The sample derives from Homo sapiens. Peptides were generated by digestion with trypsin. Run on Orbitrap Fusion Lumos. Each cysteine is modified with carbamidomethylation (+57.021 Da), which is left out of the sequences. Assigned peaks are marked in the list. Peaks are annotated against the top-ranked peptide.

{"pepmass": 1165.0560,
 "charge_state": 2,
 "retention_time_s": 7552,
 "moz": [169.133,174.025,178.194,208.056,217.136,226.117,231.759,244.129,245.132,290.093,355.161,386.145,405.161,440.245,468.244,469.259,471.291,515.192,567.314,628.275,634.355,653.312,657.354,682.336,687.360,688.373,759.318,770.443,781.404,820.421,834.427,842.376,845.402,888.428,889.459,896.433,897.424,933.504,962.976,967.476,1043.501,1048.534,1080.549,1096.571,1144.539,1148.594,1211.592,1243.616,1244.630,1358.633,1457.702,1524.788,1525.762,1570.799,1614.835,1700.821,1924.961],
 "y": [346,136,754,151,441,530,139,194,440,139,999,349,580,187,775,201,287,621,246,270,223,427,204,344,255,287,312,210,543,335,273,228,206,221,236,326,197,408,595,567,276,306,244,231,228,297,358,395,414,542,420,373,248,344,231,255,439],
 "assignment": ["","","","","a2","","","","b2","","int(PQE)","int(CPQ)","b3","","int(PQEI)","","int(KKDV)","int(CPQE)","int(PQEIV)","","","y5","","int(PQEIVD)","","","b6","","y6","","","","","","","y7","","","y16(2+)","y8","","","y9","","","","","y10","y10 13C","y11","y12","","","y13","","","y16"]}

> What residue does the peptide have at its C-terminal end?
Glutamate, E.

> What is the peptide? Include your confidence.
* LMCPQEIVDYIADKKDVYE [secure, 99%]

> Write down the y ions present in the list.
y5, y6, y7, y8, y9, y10, y11, y12, y13 and y16.

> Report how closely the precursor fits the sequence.
m/z (calc) = 1165.0582; error = -1.9 ppm.

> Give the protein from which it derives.
Acyl carrier protein, mitochondrial (NDUFAB1, O14561), residues 138 to 156.

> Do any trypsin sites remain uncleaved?
Number missed: 2, directly after K14 and K15.